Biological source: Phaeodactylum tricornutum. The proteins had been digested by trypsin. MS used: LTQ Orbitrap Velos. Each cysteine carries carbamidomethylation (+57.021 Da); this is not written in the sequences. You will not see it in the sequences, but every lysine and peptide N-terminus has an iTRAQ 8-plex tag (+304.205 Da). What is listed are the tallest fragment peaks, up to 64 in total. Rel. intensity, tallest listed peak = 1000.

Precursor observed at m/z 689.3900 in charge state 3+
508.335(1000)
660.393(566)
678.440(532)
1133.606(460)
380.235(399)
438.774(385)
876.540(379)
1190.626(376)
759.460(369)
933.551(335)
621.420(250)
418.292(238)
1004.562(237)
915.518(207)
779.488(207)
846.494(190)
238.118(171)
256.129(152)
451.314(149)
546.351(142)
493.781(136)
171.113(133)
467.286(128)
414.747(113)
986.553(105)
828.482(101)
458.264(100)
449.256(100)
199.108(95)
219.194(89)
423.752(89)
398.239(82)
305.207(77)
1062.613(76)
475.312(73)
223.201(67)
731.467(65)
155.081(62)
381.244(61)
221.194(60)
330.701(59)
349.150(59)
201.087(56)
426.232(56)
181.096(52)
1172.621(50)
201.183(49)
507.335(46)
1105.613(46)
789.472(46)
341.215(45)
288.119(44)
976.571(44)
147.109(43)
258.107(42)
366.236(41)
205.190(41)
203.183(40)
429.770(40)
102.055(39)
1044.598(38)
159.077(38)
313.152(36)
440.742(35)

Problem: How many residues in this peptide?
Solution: The peptide is 16 residues long.

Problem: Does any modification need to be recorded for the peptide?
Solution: Yes (deamidation on Q9).

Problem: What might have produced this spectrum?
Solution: LGANVSSAQ(deam)GPTGLGK (0.99)

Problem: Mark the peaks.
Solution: 508.335 [y2], 660.393 [b4], 678.440 [y4], 1133.606 [b9], 438.774 [y6²⁺], 876.540 [y6], 1190.626 [b10], 759.460 [b5], 621.420 [y3], 418.292 [b1], 1004.562 [b8], 915.518 [b7-H2O], 779.488 [y5], 846.494 [b6], 238.118 [internal-GPT-H2O], 256.129 [internal-GPT], 451.314 [y1], 546.351 [b3], 171.113 [internal-GL], 467.286 [y7²⁺], 986.553 [b8-H2O], 828.482 [b6-H2O], 199.108 [internal-PT], 1062.613 [y8], 475.312 [b2], 731.467 [a5], 155.081 [internal-GP], 381.244 [y5-H2O²⁺], 201.087 [internal-AQ(deam)], 426.232 [internal-PTGLG], 181.096 [internal-PT-H2O], 1172.621 [b10-H2O], 1105.613 [a9], 288.119 [internal-SAQ(deam)], 976.571 [a8], 258.107 [internal-AQ(deam)G], 429.770 [y6-H2O²⁺], 1044.598 [y8-H2O], 159.077 [internal-SA]

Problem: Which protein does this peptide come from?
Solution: Photosystem II CP43 reaction center protein (psbC, A0A6B9XQU0), residues 322 to 337.